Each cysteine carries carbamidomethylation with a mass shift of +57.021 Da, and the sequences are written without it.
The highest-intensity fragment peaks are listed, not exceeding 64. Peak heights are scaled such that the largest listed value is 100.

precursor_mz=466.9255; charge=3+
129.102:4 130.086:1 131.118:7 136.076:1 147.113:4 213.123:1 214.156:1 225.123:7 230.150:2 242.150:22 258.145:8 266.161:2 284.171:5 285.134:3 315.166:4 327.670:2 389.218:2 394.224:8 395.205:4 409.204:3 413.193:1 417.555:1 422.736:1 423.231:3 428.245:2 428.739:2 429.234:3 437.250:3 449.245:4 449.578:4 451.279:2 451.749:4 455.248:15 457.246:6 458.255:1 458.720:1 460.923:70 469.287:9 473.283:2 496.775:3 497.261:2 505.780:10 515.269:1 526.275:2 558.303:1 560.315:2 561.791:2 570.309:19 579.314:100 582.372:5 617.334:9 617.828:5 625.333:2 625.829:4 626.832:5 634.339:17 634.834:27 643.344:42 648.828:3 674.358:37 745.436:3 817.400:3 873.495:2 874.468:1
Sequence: IQFHQYLGKHK
Confidence: 99%
Formula: C66H99N19O15
Monoisotopic mass: 1397.7568 Da
Precursor error: -1.5 ppm
Measured neutral mass: 1397.755 Da
Order taken from the database: G8-K9
Marked peaks:
579.314,y9^2
460.923,prec-H2O^3
643.344,y10^2
634.834,y10-NH3^2
242.150,b2
505.780,y8^2
469.287,y4
225.123,b2-NH3
617.828,b10-H2O^2
582.372,y5
284.171,y2
626.832,b10^2
147.113,y1
129.102,y1-H2O
437.250,y7^2
285.134,internal FH
429.234,y10^3
817.400,b6
745.436,y6
409.204,b6^2
873.495,y7
327.670,b5^2
526.275,b4
428.739,y7-NH3^2
266.161,y2-H2O
451.279,y4-H2O
389.218,b3
413.193,internal QFH
214.156,a2
558.303,b9^2
136.076,immonium Y
130.086,y1-NH3

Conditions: Experimental condition: run type: standard. Peptides were fragmented with HCD. Sample: chemically synthesised peptides.